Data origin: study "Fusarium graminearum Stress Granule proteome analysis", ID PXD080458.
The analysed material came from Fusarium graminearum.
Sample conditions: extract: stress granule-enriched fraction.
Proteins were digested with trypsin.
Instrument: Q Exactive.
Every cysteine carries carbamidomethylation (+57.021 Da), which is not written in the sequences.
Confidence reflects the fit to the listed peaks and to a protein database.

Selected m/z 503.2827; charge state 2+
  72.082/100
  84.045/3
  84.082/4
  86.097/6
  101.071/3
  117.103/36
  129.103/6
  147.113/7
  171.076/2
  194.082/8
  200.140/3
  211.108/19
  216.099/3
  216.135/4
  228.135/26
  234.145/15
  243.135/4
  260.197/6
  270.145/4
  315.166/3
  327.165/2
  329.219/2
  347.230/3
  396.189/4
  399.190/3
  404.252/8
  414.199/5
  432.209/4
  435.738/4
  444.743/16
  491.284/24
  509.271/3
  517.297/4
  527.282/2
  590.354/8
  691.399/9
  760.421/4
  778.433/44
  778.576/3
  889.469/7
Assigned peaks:
mz,ion
72.082,immonium V
84.045,immonium Q-NH3
84.082,immonium K-NH3
86.097,immonium L/I
101.071,immonium Q
129.103,y1-H2O
147.113,y1
200.140,a2
211.108,b2-NH3
216.099,int. QS
216.135,y2-H2O
228.135,b2
234.145,y2
315.166,b3
329.219,y3-H2O
347.230,y3
399.190,b4-NH3
404.252,y4
444.743,y9-H2O 2+
491.284,y5
590.354,y6
691.399,y7
760.421,y8-H2O
778.433,y8
889.469,y9-NH3
Top hit: VQSTVSGISK (confident)
Chemical formula: C42H76N12O16 | Monoisotopic mass: 1004.5502 Da | Precursor mass error: +0.6 ppm | Explained intensity: 78% | Bonds covered: 8 of 9 | From protein: 3'(2'),5'-bisphosphate nucleotidase (FUG_LOCUS425975, A0A2H3HLV9) | Protein positions: 25-34 | Taxon: Gibberella zeae | Order not shown by the fragments: V1-Q2